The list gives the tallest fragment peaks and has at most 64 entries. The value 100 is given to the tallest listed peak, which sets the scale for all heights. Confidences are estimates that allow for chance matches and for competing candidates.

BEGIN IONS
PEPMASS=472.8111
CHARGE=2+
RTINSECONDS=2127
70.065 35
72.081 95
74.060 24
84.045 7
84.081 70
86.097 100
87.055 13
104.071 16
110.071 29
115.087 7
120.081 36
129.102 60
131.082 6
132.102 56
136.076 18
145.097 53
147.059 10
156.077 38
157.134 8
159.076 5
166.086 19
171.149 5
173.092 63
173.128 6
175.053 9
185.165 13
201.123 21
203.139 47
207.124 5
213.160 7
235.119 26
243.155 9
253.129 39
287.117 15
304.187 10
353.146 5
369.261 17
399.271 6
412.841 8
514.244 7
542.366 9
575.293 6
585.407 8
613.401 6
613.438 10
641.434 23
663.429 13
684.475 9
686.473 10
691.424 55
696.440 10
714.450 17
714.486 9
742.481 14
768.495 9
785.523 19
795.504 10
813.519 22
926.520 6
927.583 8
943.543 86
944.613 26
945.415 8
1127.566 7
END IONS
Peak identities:
- Imm-V, 72.081
- Imm-T, 74.060
- Imm-K-NH3, 84.081
- Imm-L/I, 86.097
- y1, 132.102
- y2, 203.139
- y3, 304.187
- b5, 542.366
- a6, 613.438
- b6, 641.434
- a7, 714.486
- b7, 742.481
- a8, 785.523
- b8-H2O, 795.504
- b8, 813.519
- parent, 944.613
Peptide candidates:
* KAKTIVTAL [firm, 99%]
Mods: none
Elemental formula: C43H81N11O12
Calculated mass: 943.6066 Da
Matched intensity: 38%
Bonds covered: 4 of 8
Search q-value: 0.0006
Protein's organism: Homo sapiens
Neutral mass: 943.608 Da
Order not fixed by the main ion series: K1-I5

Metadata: Organisms in this study: Homo sapiens and Human immunodeficiency virus 1. Protease digestion: not performed. Spectra were acquired on Q Exactive HF.